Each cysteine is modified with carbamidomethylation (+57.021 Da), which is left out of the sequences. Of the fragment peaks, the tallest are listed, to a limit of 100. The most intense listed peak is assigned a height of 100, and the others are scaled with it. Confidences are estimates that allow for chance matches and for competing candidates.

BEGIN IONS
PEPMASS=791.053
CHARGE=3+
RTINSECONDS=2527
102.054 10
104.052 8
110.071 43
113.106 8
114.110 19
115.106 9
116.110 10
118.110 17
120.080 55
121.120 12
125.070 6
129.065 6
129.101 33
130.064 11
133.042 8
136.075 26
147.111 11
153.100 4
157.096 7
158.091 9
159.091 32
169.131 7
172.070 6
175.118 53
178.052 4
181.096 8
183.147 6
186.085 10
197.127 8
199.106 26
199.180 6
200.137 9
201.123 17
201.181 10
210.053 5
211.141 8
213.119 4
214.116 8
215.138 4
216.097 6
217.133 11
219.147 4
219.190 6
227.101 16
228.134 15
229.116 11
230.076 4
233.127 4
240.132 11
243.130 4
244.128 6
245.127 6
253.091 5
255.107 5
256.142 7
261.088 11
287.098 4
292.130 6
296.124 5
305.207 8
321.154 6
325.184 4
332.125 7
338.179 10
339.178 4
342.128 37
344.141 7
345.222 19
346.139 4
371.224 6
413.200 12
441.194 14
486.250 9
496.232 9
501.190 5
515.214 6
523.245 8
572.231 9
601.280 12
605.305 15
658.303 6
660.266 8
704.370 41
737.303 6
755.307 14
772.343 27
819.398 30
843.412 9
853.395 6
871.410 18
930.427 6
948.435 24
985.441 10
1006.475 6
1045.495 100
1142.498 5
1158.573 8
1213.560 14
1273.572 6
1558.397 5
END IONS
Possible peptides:
* KELDDGNVNLDIPEDVMEAVR: 99%
Molecular formula: C99H163N27O38S
Backbone bonds with an ion: 15 of 20
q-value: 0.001
Neutral mass: 2370.137 Da
Termini: one end was not made by the enzyme
Order not fixed by the main ion series: K1-L3, L10-D11, M17-E18, A19-V20
What each peak is: 102.054 immonium E; 104.052 immonium M; 158.091 y(1)-NH3; 175.118 y(1); 240.132 b(2)-H2O; 287.098 int(DGN); 332.125 int(MEA); 342.128 int(PED); 344.141 int(LDD); 345.222 y(3); 346.139 int(DVM); 371.224 b(3); 441.194 int(PEDV); 486.250 b(4); 523.245 y(9)²⁺; 572.231 int(PEDVM); 601.280 b(5); 605.305 y(5); 658.303 b(6); 704.370 y(6); 755.307 b(7)-NH3; 772.343 b(7); 819.398 y(7); 843.412 a(8); 853.395 b(8)-H2O; 871.410 b(8); 930.427 y(8)-H2O; 948.435 y(8); 985.441 b(9); 1045.495 y(9); 1158.573 y(10); 1213.560 b(11)

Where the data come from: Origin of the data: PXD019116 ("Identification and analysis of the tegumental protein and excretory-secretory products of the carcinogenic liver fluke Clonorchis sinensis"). The study's record names Rattus norvegicus and Clonorchis sinensis. The protease used was trypsin. For these measurements the instrument was LTQ Orbitrap Elite.